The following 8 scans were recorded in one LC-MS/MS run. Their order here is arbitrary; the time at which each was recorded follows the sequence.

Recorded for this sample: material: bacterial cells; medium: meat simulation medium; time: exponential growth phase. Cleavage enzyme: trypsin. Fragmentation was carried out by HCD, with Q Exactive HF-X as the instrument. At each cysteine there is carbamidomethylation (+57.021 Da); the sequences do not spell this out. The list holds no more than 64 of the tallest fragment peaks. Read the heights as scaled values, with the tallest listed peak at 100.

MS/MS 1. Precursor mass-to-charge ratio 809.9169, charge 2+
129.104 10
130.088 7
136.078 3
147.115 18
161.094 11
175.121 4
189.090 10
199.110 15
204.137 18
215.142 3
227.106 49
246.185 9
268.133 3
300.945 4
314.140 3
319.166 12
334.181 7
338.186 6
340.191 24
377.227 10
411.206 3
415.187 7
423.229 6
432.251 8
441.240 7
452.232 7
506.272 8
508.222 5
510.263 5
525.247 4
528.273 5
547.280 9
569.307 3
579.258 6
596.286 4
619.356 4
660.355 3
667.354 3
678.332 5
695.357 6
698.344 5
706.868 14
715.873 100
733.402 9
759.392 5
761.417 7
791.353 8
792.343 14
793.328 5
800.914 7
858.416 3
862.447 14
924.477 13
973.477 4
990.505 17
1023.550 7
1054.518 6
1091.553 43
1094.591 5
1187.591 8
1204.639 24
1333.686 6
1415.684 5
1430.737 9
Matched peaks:
- y12(2+), 715.873
- int PE, 227.106
- y9, 1091.553
- y10, 1204.639
- int PEL, 340.191
- y1, 147.115
- y8, 990.505
- int PE-CO, 199.110
- y12-H2O(2+), 706.868
- y7, 862.447
- a2, 161.094
- y3, 377.227
- y1-H2O, 129.104
- b2, 189.090
- y6, 733.402
- y12, 1430.737
- y2, 246.185
- y4, 506.272
- y1-NH3, 130.088
- precursor-H2O(2+), 800.914
- int PELT, 441.240
- b4, 415.187
- y11, 1333.686
- b5, 528.273
- int PELTQE, 698.344
- b5-H2O, 510.263
- y13(2+), 759.392
- y8-NH3, 973.477
- y5, 619.356
- b3-H2O, 268.133
- int SPE, 314.140
- int LT, 215.142
Leading candidate: TSPELTQENLEMVK (near certain, 99%)
Elution time: 45.0 minutes

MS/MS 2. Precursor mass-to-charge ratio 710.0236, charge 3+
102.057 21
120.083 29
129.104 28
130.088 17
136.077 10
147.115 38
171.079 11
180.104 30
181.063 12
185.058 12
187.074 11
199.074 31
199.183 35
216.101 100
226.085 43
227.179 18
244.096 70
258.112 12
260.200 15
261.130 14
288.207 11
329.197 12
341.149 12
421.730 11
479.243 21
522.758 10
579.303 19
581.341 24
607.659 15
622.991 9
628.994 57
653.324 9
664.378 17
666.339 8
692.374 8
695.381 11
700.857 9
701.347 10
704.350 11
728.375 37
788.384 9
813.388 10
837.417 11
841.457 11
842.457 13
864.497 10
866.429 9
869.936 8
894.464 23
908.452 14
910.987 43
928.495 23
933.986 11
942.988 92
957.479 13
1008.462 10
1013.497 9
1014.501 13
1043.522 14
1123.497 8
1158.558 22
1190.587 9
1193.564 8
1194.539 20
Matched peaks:
- a2, 216.101
- y16(2+), 942.988
- b2, 244.096
- y16(3+), 628.994
- y16-CH4SO(2+), 910.987
- b2-H2O, 226.085
- y1, 147.115
- y6, 728.375
- imm F, 120.083
- y1-H2O, 129.104
- y5, 581.341
- y8, 928.495
- y15(2+), 894.464
- imm E, 102.057
- y6-CH4SO, 664.378
- y1-NH3, 130.088
- y2, 260.200
- y9, 1043.522
- int LM(ox), 261.130
- b3, 341.149
- int PPKKED, 695.381
- y16-H2O(2+), 933.986
- precursor-NH3(3+), 704.350
- y7, 841.457
- y14-NH3(2+), 837.417
- y8-CH4SO, 864.497
- y10, 1190.587
Leading candidate: NEPPKKEDFDSLM(ox)SSFIK (near certain, 99%)
Elution time: 44.5 minutes

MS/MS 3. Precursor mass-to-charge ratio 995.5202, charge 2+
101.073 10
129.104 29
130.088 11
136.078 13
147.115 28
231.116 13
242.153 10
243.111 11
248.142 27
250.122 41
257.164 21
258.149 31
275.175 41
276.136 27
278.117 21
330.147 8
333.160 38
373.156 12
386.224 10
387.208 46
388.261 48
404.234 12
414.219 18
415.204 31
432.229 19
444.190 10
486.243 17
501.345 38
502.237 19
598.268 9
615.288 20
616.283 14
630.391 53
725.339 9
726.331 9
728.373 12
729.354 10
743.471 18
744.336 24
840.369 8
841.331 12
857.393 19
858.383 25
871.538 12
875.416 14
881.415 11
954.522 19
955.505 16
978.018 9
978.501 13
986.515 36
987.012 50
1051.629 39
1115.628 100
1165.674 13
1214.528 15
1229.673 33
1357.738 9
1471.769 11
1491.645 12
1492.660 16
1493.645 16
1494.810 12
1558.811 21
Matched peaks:
- y9, 1115.628
- y5, 630.391
- precursor-NH3(2+), 987.012
- y3, 388.261
- y2, 275.175
- y9-CH4SO, 1051.629
- b3, 333.160
- y4, 501.345
- precursor-H2O(2+), 986.515
- y10, 1229.673
- b4-NH3, 415.204
- y2-NH3, 258.149
- y1-H2O, 129.104
- y1, 147.115
- b2, 276.136
- a2, 248.142
- b8-NH3, 858.383
- b7-NH3, 744.336
- y13, 1558.811
- y2-H2O, 257.164
- int PM(ox)QIE, 615.288
- b4, 432.229
- b8-H2O, 857.393
- b5-NH3, 502.237
- b4-H2O, 414.219
- y6, 743.471
- int PM(ox)QI, 486.243
- b8, 875.416
- b6-NH3, 616.283
- y10-CH4SO, 1165.674
- int PM(ox)QIEL, 728.373
- y7, 871.538
- y13-CH4SO, 1494.810
- int PM(ox)Q, 373.156
- a4, 404.234
- int NQ, 243.111
- y12, 1471.769
- y1-NH3, 130.088
- int QI, 242.153
- int SNQN, 444.190
- a1, 101.073
- y11, 1357.738
- int SNQ, 330.147
Leading candidate: QFGVSNQNPM(ox)QIELLQK (near certain, 99%)
Elution time: 48.9 minutes

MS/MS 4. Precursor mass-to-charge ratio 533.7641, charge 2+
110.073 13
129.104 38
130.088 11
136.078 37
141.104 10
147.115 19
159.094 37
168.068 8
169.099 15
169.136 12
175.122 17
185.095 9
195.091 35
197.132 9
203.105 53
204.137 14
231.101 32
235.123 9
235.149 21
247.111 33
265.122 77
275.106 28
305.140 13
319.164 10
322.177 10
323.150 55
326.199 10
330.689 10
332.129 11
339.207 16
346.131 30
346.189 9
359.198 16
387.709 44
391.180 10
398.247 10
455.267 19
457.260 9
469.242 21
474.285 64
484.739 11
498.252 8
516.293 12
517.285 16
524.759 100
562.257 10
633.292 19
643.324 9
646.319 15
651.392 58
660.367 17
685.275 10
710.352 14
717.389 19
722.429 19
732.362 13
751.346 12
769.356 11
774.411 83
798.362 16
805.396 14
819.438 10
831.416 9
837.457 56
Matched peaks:
- precursor-H2O(2+), 524.759
- y7, 774.411
- a2, 265.122
- y4, 474.285
- y7(2+), 387.709
- y1-H2O, 129.104
- imm Y, 136.078
- imm W, 159.094
- b2-H2O, 275.106
- y8(2+), 469.242
- y6, 717.389
- y1, 147.115
- y5, 660.367
- y6(2+), 359.198
- b3-H2O, 332.129
- y1-NH3, 130.088
- y5(2+), 330.689
- y5-NH3(2+), 322.177
- y4-NH3, 457.260
Leading candidate: EYGGWGNRK (near certain, 99%)
Elution time: 27.9 minutes

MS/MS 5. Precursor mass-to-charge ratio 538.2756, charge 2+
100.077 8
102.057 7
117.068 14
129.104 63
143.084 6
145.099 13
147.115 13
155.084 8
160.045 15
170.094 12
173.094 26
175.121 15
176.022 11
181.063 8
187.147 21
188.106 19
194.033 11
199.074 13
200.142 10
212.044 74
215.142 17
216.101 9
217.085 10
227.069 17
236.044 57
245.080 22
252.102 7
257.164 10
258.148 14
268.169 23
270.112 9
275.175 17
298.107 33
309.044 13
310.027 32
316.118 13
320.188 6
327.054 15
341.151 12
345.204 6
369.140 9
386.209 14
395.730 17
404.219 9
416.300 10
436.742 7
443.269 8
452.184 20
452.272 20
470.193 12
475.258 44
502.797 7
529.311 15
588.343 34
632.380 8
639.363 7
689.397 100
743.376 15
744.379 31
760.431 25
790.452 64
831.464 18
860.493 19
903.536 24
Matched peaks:
- y6, 689.397
- y1-H2O, 129.104
- y4, 475.258
- y5, 588.343
- b3-H2O, 298.107
- y7, 760.431
- b2, 245.080
- y8, 831.464
- b2-H2O, 227.069
- y2, 275.175
- y2-NH3, 258.148
- y3-H2O, 386.209
- y1, 147.115
- b3, 316.118
- b5-H2O, 470.193
- a2, 217.085
- y2-H2O, 257.164
- y3, 404.219
- a1, 102.057
- y6(2+), 345.204
Leading candidate: EDAATLAEQK (near certain, 99%)
Elution time: 29.7 minutes

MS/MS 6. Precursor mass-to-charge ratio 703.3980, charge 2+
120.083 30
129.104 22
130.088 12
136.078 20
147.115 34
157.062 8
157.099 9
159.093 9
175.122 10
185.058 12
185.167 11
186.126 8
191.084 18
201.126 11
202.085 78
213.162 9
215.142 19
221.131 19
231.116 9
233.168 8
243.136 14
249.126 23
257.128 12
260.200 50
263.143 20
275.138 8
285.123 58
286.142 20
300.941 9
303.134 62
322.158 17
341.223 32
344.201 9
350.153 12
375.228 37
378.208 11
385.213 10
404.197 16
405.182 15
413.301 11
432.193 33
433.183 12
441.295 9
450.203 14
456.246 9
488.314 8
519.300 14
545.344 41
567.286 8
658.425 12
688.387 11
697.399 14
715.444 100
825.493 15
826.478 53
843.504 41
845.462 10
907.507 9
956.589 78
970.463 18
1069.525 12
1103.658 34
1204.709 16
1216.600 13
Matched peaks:
- y7, 715.444
- b2, 202.085
- y9, 956.589
- b3, 303.134
- b3-H2O, 285.123
- y8-NH3, 826.478
- y2, 260.200
- y8, 843.504
- y3, 375.228
- y10, 1103.658
- y1, 147.115
- b4-H2O, 432.193
- int GLGI, 341.223
- imm F, 120.083
- int TF, 249.126
- y1-H2O, 129.104
- int GID, 286.142
- int TF-CO, 221.131
- y11, 1204.709
- y8-H2O, 825.493
- b4, 450.203
- y1-NH3, 130.088
- b2-NH3, 185.058
- y6, 658.425
- int TF-H2O, 231.116
- a3, 275.138
- y4, 488.314
Leading candidate: SNTFLQGLGIDIK (near certain, 99%)
Elution time: 59.4 minutes

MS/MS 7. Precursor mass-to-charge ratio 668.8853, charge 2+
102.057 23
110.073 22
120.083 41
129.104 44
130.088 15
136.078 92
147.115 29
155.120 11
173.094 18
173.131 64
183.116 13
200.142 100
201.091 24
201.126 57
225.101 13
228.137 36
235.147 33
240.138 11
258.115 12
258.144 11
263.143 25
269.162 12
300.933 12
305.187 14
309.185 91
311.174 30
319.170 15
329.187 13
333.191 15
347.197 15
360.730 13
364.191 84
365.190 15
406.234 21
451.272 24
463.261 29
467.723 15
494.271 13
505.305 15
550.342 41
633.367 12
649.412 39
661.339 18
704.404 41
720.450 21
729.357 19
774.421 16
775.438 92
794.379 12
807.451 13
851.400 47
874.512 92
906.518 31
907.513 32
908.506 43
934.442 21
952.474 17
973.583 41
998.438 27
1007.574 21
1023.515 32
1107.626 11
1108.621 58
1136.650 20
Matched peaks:
- y9, 874.512
- y8, 775.438
- imm Y, 136.078
- b3, 364.191
- a2, 173.131
- b2, 201.126
- y1-H2O, 129.104
- b7, 704.404
- y10, 973.583
- int QVT-H2O, 311.174
- y1, 147.115
- b4, 463.261
- y4, 406.234
- y11, 1136.650
- y1-NH3, 130.088
- y5, 505.305
- y3, 305.187
- b2-H2O, 183.116
- int QVT, 329.187
- b6, 633.367
Leading candidate: SLYVVAAQVTGTK (near certain, 99%)
Another precursor seems to contribute: HSLIVVAEGVM(ox)GGNEFAEK (3+, m/z 668.34): b2 225.101, y3 347.197, b4 451.272, y4 494.271, b5 550.342, b6 649.412, b7 720.450, y7 794.379, y8 851.400, b9 906.518, y9 998.438
Elution time: 46.9 minutes

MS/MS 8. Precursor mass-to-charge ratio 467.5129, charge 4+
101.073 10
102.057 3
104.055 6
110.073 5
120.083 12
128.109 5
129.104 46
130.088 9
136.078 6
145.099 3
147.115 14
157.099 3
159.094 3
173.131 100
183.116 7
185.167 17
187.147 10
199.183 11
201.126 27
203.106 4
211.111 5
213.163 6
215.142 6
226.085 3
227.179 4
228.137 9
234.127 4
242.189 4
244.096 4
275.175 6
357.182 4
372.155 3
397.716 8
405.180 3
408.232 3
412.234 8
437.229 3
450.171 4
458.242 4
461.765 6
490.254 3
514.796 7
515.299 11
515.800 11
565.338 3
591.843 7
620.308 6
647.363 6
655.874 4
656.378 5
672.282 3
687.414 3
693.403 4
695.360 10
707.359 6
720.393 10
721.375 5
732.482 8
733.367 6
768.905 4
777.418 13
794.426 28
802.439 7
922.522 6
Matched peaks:
- a2, 173.131
- y1-H2O, 129.104
- y8, 794.426
- b2, 201.126
- int VL-CO, 185.167
- y1, 147.115
- y14(2+), 777.418
- imm F, 120.083
- imm Q, 101.073
- y13(2+), 720.393
- y1-NH3, 130.088
- int LN, 228.137
- y4, 412.234
- y8(2+), 397.716
- y11(2+), 591.843
- b2-H2O, 183.116
- int VL, 213.163
- y9, 922.522
- y9(2+), 461.765
- y12-NH3(2+), 647.363
- y3, 275.175
- imm H, 110.073
- y12(2+) M+1, 656.378
- y12(2+), 655.874
- int LNE, 357.182
- int NE, 244.096
- y14-NH3(2+), 768.905
- int IK, 242.189
- int NE-H2O, 226.085
- int NEQ, 372.155
- int EQF, 405.180
- imm E, 102.057
Leading candidate: TVLNEQFIKPGEVHGAK (near certain, 99%)
Elution time: 39.9 minutes